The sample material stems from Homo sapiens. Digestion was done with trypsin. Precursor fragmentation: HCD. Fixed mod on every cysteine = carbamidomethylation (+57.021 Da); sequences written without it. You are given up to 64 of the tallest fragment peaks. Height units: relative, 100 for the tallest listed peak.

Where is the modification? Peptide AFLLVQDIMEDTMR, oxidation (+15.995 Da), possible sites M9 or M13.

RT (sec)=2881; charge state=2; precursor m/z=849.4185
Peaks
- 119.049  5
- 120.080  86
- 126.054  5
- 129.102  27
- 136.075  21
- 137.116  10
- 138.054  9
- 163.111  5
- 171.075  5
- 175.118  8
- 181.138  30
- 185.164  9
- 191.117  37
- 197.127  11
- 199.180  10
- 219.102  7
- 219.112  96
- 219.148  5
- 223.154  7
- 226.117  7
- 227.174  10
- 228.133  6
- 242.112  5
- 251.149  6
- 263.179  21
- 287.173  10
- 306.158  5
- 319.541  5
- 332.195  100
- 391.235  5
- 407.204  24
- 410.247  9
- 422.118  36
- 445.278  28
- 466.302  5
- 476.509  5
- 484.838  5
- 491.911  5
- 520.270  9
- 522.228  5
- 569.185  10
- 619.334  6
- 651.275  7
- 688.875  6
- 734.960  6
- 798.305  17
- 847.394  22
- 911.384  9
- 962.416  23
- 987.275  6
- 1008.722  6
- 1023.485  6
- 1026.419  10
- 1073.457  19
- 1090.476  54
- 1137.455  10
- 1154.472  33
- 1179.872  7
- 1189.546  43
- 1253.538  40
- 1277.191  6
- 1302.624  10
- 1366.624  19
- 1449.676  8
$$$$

M9 is the site: AFLLVQDIM(ox)EDTMR. The modification must be on M9, not on M13, to fit y3 at 407.204, y4 at 522.228 and y5 at 651.275.

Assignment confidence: 0.99
Peak assignments:
- imm. F, 120.080
- y1, 175.118
- a2, 191.117
- int(LL-CO), 199.180
- b2, 219.112
- int(LL), 227.174
- int(VQ), 228.133
- y2, 306.158
- b3, 332.195
- y3, 407.204
- b4, 445.278
- y4, 522.228
- y5, 651.275
- y6, 798.305
- y7-CH4SO, 847.394
- y7, 911.384
- y8-CH4SO, 962.416
- y8, 1026.419
- y9-CH4SO, 1090.476
- y9-NH3, 1137.455
- y9, 1154.472
- y10-CH4SO, 1189.546
- y10, 1253.538
- y11-CH4SO, 1302.624
- y11, 1366.624